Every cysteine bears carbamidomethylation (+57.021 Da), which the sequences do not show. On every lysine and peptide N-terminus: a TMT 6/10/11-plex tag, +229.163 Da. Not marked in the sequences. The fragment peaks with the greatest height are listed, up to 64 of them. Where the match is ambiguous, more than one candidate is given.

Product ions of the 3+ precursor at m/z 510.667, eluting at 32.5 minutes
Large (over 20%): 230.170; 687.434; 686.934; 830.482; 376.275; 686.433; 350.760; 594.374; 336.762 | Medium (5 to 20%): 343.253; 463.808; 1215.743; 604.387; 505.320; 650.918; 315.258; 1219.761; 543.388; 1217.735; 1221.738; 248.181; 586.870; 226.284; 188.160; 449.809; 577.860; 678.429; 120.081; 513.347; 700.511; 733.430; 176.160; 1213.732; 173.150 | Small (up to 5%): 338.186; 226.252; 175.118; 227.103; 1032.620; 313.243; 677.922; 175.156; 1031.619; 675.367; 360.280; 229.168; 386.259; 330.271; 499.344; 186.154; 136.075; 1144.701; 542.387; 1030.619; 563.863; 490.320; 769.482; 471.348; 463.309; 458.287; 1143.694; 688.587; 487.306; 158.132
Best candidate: LKPEVEK - near certain
Modified residues: only the fixed ones | Backbone bonds with an ion: 6 of 6 | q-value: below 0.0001 | Species: Homo sapiens
Peak labels:
m/z 230.170: intact tag
m/z 830.482: y5
m/z 376.275: y1
m/z 350.760: b2++
m/z 594.374: y6++
m/z 343.253: b1
m/z 463.808: b4++
m/z 604.387: y3
m/z 505.320: y2
m/z 315.258: a1
m/z 577.860: b6++
m/z 700.511: b2
m/z 733.430: y4
m/z 487.306: y2-H2O

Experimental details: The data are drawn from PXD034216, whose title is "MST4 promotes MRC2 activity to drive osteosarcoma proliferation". This sample is of Homo sapiens origin. Experimental condition: strain: SaOS-2; material: osteosarcoma cells; tmt mix: MST4 overexpression and empty vector control, three replicates each. Cleaved with trypsin. Fragmentation by HCD; spectra measured on Orbitrap Fusion.